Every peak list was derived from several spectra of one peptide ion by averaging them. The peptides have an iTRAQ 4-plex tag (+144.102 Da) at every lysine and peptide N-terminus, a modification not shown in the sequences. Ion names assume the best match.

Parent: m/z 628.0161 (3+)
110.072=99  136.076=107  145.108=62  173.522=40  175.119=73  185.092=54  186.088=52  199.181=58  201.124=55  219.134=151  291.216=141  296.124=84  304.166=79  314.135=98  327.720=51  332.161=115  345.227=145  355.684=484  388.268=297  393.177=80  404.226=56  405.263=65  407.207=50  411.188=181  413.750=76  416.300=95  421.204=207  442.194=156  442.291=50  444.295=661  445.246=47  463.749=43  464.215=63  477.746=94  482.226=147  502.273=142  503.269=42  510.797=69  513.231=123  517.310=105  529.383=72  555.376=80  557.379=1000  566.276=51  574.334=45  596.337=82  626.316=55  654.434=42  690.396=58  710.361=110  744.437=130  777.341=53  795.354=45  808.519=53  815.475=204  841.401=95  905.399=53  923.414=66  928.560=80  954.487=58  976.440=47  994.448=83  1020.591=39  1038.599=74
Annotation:
110.07  imm H
145.11  cleaved tag
175.12  y1+
355.68  b5++
404.23  y3+
421.20  b6++
477.75  b7++
517.31  y4+
710.36  b5+
744.44  y6+
815.48  y7+
841.40  b6+
928.56  y8+
954.49  b7+
Putative IDs:
1) LEHADMLIANILTQR (0.99)
Matched intensity: 25% | Bonds covered: 8 of 14

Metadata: The analysed material came from Plasmodium falciparum. Frag. method: HCD.